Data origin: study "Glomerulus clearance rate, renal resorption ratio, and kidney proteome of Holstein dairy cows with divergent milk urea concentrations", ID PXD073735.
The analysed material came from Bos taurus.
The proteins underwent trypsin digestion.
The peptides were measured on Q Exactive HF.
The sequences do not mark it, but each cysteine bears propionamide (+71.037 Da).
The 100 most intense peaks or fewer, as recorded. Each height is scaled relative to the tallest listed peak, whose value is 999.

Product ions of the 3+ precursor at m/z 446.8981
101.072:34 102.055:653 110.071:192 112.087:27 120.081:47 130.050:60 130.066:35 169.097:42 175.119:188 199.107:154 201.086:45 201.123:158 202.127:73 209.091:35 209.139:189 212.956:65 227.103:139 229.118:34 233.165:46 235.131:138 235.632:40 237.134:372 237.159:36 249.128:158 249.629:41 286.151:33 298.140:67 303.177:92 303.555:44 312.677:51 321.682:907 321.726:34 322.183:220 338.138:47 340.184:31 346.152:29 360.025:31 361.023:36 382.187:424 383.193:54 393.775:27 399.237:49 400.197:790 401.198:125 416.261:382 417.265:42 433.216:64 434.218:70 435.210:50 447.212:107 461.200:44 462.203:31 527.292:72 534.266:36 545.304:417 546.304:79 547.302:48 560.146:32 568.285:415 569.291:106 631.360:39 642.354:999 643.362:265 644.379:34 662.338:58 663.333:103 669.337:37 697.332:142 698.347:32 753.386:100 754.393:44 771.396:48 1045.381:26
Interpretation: HVYPAEPELQR
Confidence: secure, 99%
Modified residues: none | Chemical formula: C60H91N17O18 | Precursor error: -0.2 ppm | Intensity explained: 83% | Cleavages seen: 9 of 10 | Source protein: Acyl-CoA dehydrogenase family member 10 (LOC511425, A0AAA9TJ26) | Protein positions: 739-749 | Taxon: Bos taurus | Observed mass: 1337.672 Da | Residues the ladder does not order: H1-V2
Peak identities: 101.072: imm. Q; 102.055: imm. E; 110.071: imm. H; 112.087: imm. R-NH3; 169.097: PA internal; 175.119: y1; 199.107: EP-CO internal; 201.086: AE internal; 209.091: EP-H2O internal; 209.139: a2; 227.103: EP internal; 237.134: b2; 249.128: b4 2+; 249.629: b4 2+ iso1; 286.151: y2-NH3; 298.140: PAE internal; 303.177: y2; 312.677: y5-H2O 2+; 321.682: y5 2+; 322.183: y5 2+ iso1; 340.184: PEL internal; 382.187: b3-H2O; 383.193: b3-H2O iso1; 399.237: y3-NH3; 400.197: b3; 401.198: b3 iso1; 416.261: y3; 417.265: y3 iso1; 461.200: YPAE internal; 527.292: y4-H2O; 545.304: y4; 546.304: y4 iso1; 568.285: b5; 569.291: b5 iso1; 642.354: y5; 643.362: y5 iso1; 669.337: a6; 697.332: b6; 753.386: y6-H2O; 754.393: y6-H2O iso1; 771.396: y6